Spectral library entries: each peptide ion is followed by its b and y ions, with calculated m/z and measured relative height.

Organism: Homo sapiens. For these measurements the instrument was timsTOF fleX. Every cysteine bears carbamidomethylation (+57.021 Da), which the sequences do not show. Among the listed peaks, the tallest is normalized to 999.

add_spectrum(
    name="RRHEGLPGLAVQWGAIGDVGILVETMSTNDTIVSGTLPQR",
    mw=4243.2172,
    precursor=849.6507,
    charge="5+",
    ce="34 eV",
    peaks=[(857.4839,143,"y8"),(860.9304,688,"y16^2"),(957.5083,700,"b18^2"),(970.5680,285,"y9"),(1007.0425,519,"b19^2"),(1031.5278,415,"y19^2"),(1035.5532,753,"b20^2"),(1071.6157,143,"y10"),(1092.0952,765,"b21^2"),(1148.6373,999,"b22^2"),(1186.6803,272,"b11")]
)

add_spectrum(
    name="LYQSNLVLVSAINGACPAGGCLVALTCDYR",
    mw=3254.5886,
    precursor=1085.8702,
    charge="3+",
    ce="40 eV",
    peaks=[(827.3716,391,"y6"),(856.8813,443,"y15^2"),(892.3998,408,"y16^2"),(898.4088,886,"y7"),(920.9106,261,"y17^2"),(931.5247,539,"b8"),(977.9321,999,"y18^2"),(997.4772,321,"y8"),(1030.5931,391,"b9"),(1034.4741,556,"y19^2"),(1069.9927,408,"y20^2"),(1110.5612,243,"y9"),(1113.5087,886,"y21^2"),(1117.6252,87,"b10"),(1301.7463,87,"b12")]
)

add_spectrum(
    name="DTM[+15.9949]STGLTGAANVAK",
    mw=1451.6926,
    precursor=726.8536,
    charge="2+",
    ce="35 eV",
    peaks=[(731.4046,172,"y8"),(844.4887,365,"y9"),(880.3717,107,"b9"),(901.5101,999,"y10"),(951.4088,226,"b10"),(1002.5579,494,"y11"),(1022.4459,290,"b11"),(1089.5898,730,"y12"),(1236.6252,322,"y13")]
)

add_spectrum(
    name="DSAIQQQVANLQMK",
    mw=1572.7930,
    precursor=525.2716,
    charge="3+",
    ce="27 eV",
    peaks=[(686.3743,999,"y12^2"),(870.4316,676,"b8"),(931.5030,184,"y8"),(1055.5116,307,"b10"),(1059.5615,353,"y9"),(1187.6201,461,"y10")]
)

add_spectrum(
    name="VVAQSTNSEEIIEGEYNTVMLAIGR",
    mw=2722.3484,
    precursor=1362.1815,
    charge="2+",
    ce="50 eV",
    peaks=[(860.5023,512,"y8"),(916.4371,999,"b9"),(974.5452,333,"y9"),(1045.4796,973,"b10"),(1137.6085,948,"y10"),(1158.5637,640,"b11")]
)

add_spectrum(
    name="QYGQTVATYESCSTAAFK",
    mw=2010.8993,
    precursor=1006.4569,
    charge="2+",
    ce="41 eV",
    peaks=[(871.3978,431,"y8"),(1000.4404,500,"y9"),(1012.4734,482,"b9"),(1163.5038,207,"y10"),(1264.5514,999,"y11")]
)

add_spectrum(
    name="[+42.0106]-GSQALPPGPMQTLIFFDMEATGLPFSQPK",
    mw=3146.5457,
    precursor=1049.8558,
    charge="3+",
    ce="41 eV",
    peaks=[(816.4614,92,"y7"),(873.4829,111,"y8"),(914.4529,102,"y16^2"),(974.5306,416,"y9"),(978.4713,999,"b10"),(1045.5676,666,"y10"),(1174.6102,194,"y11")]
)

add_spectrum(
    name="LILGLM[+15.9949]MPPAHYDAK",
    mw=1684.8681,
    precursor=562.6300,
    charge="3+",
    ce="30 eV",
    peaks=[(730.3572,587,"y13^2"),(770.3885,888,"b14^2"),(801.3890,714,"y7"),(898.4418,650,"y8"),(982.5464,317,"b9"),(1029.4822,999,"y9")]
)

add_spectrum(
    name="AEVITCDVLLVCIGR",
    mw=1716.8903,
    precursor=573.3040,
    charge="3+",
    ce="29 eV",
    peaks=[(514.2872,999,"b5"),(674.3178,928,"b6"),(888.4131,913,"b8"),(1001.4972,628,"b9"),(1044.5870,842,"y9")]
)

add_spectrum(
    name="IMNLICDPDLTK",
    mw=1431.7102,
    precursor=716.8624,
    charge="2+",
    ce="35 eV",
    peaks=[(359.1747,506,"b3"),(745.3735,712,"b6"),(848.3818,150,"y7"),(860.4005,342,"b7"),(961.4659,999,"y8"),(1074.5499,712,"y9"),(1185.5642,150,"b10"),(1188.5929,137,"y10")]
)

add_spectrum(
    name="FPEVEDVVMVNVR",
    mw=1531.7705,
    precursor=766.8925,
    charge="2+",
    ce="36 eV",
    peaks=[(602.2820,792,"b5"),(816.3774,172,"b7"),(816.4760,723,"y7"),(915.4458,379,"b8"),(931.5030,637,"y8"),(1046.4863,362,"b9"),(1060.5455,740,"y9"),(1159.6140,482,"y10"),(1288.6566,999,"y11")]
)